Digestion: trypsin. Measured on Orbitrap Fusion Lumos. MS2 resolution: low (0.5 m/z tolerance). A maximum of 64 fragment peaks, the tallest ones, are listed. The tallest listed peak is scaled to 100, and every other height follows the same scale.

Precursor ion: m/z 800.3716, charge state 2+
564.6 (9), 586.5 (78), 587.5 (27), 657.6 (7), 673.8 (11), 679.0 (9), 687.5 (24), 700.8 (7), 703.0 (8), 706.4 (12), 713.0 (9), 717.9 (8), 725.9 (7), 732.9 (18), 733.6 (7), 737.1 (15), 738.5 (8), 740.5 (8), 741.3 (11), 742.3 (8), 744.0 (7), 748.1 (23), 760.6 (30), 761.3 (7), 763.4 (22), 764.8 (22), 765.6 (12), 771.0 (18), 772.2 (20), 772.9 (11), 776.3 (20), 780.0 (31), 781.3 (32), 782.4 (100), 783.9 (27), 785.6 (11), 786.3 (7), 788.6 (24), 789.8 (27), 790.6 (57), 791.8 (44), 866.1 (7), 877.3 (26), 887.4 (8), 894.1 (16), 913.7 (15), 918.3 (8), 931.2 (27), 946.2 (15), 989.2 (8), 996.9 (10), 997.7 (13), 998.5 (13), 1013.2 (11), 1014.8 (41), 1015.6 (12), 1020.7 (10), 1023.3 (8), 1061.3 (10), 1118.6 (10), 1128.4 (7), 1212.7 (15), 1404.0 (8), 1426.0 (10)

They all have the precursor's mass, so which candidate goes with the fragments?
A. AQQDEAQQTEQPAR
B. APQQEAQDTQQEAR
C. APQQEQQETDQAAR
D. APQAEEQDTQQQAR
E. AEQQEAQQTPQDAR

AEQQEAQQTPQDAR, option E.

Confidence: strong, 95%
Fragment assignments: 687.5 is y6; 1014.8 is y9; 657.6 is b6; 785.6 is b7; 913.7 is b8; 1426.0 is b13; 586.5 is y5 or b5; 997.7 is y9-NH3 or b9-NH3; 791.8 is p-H2O++